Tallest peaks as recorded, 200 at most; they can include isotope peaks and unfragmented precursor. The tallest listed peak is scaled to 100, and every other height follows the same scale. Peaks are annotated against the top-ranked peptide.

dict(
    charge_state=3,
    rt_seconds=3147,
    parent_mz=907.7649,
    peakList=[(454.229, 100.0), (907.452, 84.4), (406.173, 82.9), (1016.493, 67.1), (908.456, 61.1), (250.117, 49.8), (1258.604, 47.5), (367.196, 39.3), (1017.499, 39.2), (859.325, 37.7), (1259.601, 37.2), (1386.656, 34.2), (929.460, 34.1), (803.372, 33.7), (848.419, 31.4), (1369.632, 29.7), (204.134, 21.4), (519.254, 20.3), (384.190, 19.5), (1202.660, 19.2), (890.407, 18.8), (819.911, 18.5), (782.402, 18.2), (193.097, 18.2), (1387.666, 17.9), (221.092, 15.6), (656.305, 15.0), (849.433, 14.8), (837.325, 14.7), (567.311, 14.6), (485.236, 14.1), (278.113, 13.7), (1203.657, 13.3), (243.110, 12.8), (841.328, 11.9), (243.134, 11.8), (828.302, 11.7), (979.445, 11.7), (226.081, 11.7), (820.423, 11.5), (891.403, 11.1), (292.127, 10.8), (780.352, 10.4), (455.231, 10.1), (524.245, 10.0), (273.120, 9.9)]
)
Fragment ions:
m/z 204.134: y2
m/z 367.196: y3
m/z 454.229: y4
m/z 567.311: y5
m/z 782.402: y7
m/z 929.460: y8
m/z 1016.493: y9
m/z 1258.604: y11
m/z 1386.656: y12
m/z 278.113: b2
m/z 406.173: b3
m/z 519.254: b4
m/z 780.352: b7
m/z 979.445: b9
m/z 1369.632: y12-NH3
m/z 250.117: a2
m/z 193.097: internal YG-CO
m/z 221.092: internal YG
m/z 243.110: internal QN
m/z 243.134: internal EI
m/z 292.127: internal YQ
m/z 485.236: internal QNEI
m/z 455.231: y4+i
m/z 1017.499: y9+i
m/z 1259.601: y11+i
m/z 1387.666: y12+i
Assignment: NYQLSSSAQNEIQNQSFNTISYGK
Match probability: 99%
Modified residues: none
Formula: C116H177N33O43
Calculated mass: 2720.2678 Da
Explained intensity: 63%
Cleavages seen: 14 of 23
Protein: Protein WHI4 (WHI4, Q07655)
Location: 209-232
Organism: Saccharomyces cerevisiae

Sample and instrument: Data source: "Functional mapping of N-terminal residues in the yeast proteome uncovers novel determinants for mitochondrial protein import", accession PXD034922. The sample was obtained from Saccharomyces cerevisiae. Protease for the digest: trypsin. Acquisition: HCD on Q Exactive.